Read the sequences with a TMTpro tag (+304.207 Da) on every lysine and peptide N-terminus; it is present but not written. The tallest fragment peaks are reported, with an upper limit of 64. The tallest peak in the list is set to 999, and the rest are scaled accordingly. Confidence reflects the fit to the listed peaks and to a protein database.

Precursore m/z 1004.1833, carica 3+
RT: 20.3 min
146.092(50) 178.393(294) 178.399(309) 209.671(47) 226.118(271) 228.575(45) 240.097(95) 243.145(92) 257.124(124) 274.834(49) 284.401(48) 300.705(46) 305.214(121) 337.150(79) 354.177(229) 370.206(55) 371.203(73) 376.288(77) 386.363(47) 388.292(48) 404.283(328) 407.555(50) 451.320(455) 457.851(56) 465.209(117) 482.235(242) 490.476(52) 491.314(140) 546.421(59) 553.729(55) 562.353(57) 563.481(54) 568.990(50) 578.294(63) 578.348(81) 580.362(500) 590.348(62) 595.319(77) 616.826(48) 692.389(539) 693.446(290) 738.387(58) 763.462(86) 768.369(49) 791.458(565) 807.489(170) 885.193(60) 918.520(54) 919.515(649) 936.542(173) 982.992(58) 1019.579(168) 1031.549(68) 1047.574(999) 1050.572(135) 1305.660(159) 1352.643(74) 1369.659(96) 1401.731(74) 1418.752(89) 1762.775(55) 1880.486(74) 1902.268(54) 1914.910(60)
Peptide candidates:
1. VSSNVQQPQQQLGDM[+15.9949]ENNLEK (98%)
Modifications: oxidation on M15 | Precursor mass error: -1.4 ppm | Matched intensity: 71% | Cleavages seen: 13 of 20 | Protein: Regulator of Ty1 transposition protein 102 (RTT102, P53330) | Location: 35-55 | Precursor neutral mass: 3009.528 Da
Fragment annotation:
146.092(50) [unknown] 178.393(294) [unknown] 178.399(309) [unknown] 209.671(47) [unknown] 226.118(271) [QP internal] 228.575(45) [unknown] 240.097(95) [unknown] 243.145(92) [unknown] 257.124(124) [QQ internal] 274.834(49) [unknown] 284.401(48) [unknown] 300.705(46) [unknown] 305.214(121) [cleaved tag] 337.150(79) [unknown] 354.177(229) [QQP internal] 370.206(55) [QQL internal] 371.203(73) [unknown] 376.288(77) [a1] 386.363(47) [unknown] 388.292(48) [unknown] 404.283(328) [b1] 407.555(50) [unknown] 451.320(455) [y1] 457.851(56) [unknown] 465.209(117) [unknown] 482.235(242) [QQPQ internal] 490.476(52) [unknown] 491.314(140) [b2] 546.421(59) [unknown] 553.729(55) [unknown] 562.353(57) [y2-H2O] 563.481(54) [unknown] 568.990(50) [unknown] 578.294(63) [unknown] 578.348(81) [b3] 580.362(500) [y2] 590.348(62) [unknown] 595.319(77) [PQQQL internal] 616.826(48) [unknown] 692.389(539) [b4] 693.446(290) [y3] 738.387(58) [unknown] 763.462(86) [a5] 768.369(49) [unknown] 791.458(565) [b5] 807.489(170) [y4] 885.193(60) [unknown] 918.520(54) [unknown] 919.515(649) [b6] 936.542(173) [unknown] 982.992(58) [unknown] 1019.579(168) [a7] 1031.549(68) [unknown] 1047.574(999) [b7] 1050.572(135) [y6] 1305.660(159) [y9-CH4SO] 1352.643(74) [y9-NH3] 1369.659(96) [y9] 1401.731(74) [unknown] 1418.752(89) [y10-CH4SO] 1762.775(55) [unknown] 1880.486(74) [unknown] 1902.268(54) [unknown] 1914.910(60) [unknown]

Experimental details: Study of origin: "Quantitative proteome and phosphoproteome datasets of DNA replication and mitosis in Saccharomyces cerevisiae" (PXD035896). Sample source (organism): Saccharomyces cerevisiae. Experimental condition: strain: W303; material: cells; genotype: wild type; medium: YEPD (yeast extract, peptone, glucose); method: TMT isobaric labelling. The digesting enzyme was trypsin. Fragmentation | HCD.